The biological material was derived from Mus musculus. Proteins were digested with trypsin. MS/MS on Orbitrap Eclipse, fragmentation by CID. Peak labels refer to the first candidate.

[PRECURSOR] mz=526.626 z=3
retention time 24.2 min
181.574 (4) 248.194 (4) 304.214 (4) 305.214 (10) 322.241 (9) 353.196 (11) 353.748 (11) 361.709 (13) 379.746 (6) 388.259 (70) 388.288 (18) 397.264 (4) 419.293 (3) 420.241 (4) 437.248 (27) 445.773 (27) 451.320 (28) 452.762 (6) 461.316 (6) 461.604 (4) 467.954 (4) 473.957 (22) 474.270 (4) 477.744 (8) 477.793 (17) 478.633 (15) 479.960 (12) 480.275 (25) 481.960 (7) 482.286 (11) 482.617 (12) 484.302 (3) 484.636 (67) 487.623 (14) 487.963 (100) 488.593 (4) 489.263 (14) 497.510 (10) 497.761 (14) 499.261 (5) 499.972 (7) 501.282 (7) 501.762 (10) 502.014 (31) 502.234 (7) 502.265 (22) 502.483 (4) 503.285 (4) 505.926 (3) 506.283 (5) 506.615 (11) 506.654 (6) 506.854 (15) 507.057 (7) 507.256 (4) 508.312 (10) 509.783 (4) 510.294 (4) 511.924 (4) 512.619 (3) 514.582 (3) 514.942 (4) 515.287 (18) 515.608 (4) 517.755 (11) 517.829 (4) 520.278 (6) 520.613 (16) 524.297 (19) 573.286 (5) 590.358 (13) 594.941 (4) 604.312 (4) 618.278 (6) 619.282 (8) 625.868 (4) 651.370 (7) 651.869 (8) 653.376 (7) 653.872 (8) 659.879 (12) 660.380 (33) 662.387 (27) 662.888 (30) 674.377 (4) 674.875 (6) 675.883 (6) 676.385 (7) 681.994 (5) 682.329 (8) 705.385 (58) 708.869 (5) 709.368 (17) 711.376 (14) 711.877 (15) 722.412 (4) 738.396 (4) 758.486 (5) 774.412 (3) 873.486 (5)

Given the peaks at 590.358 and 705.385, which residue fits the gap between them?
Between the peaks lies a gap of 115.027, matching aspartate (D), for which the residue mass is 115.027.

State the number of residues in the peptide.
Peptide length = 7 residues.

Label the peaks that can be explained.
y2 2+ at 304.214, cleaved tag at 305.214, b3 2+ at 353.196, y3 2+ at 353.748, y4-H3PO4 2+ at 388.259, y4 2+ at 437.248, y5-H3PO4 2+ at 445.773, y1 at 451.320, b1 at 461.316, y6-H3PO4 2+ at 510.294, b6-H3PO4 2+ at 515.287, b2 at 590.358, b3 at 705.385, b4-H3PO4 at 774.412, y4 at 873.486

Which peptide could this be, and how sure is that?
[TMTpro]-REDS[Phospho]VRK[TMTpro] [confident, 99%]

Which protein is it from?
Intersectin-1 (Itsn1, Q9Z0R4), residues 682 to 688; number of other genes with the same peptide: 1.

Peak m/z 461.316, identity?
At m/z 461.316 the ion is b1, which denotes the first residue (R), charge 1+.

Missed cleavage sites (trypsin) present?
2, on the C-terminal side of R1 and R6.